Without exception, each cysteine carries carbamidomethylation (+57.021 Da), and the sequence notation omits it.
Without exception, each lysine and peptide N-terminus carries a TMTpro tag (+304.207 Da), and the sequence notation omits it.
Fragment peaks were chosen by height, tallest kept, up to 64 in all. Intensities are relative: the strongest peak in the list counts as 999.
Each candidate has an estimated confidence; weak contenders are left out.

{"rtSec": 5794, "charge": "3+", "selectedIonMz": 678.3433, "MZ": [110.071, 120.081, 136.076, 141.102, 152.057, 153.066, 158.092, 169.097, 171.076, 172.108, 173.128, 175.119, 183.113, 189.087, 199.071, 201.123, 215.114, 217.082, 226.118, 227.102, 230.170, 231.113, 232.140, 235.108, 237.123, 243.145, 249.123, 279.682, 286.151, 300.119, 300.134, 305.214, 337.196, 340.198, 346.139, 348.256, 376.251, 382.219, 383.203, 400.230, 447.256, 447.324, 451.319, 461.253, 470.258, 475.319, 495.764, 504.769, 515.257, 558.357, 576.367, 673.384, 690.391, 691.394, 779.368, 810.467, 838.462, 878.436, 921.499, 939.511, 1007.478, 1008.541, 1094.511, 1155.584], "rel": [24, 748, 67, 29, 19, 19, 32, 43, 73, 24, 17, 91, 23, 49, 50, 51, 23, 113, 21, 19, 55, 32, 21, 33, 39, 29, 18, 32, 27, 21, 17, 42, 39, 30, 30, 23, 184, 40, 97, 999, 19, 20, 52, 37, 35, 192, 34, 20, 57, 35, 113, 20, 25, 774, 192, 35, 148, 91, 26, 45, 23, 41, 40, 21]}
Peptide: AVTDFTSEVTYDPAGR, probability 0.99
PTMs: only the fixed ones | Formula: C83[13C]7H138N20[15N]2O31 | Calculated mass: 2032.0074 Da | Precursor mass error: +0.3 ppm | Matched intensity: 87% | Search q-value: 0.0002 | Protein match: Tryptophan--tRNA ligase, mitochondrial (WARS2, Q9UGM6) | Residues: 254-269 | Taxon: Homo sapiens | Observed mass: 2032.008 Da | Order not shown by the fragments: T10-Y11, P13-A14
Ion assignments: y1 at 175.12; y2 at 232.14; y4 at 400.23; y5 at 515.26; y7 at 779.37; y8 at 878.44; y9 at 1007.48; y10 at 1094.51; b1 at 376.25; b2 at 475.32; b3 at 576.37; b4 at 691.39; b5 at 838.46; b6 at 939.51; b8 at 1155.58; y1-NH3 at 158.09; y2-NH3 at 215.11; y3-NH3 at 286.15; y4-H2O at 382.22; y4-NH3 at 383.20; b3-H2O at 558.36; b4-H2O at 673.38; b6-H2O at 921.50; a1 at 348.26; a2 at 447.32; a5 at 810.47; int PA-CO at 141.10; int PA at 169.10; int TS-H2O at 171.08; int VT-CO at 173.13; int VT-H2O at 183.11; int TS at 189.09; int TD-H2O at 199.07; int VT at 201.12; int TD at 217.08; int PAG at 226.12; int FT-H2O at 231.11; int FT at 249.12; F immonium at 120.08; Y immonium at 136.08; whole tag at 305.21

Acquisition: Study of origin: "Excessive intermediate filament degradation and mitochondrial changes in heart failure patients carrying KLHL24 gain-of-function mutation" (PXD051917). This sample is of Homo sapiens origin. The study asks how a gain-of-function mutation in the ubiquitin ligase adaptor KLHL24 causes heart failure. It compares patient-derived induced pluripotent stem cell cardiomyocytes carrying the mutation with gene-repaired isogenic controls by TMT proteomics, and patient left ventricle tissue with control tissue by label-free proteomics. Protein cleavage by trypsin. For these measurements the instrument was Orbitrap Exploris 480 and fragmentation was done by HCD.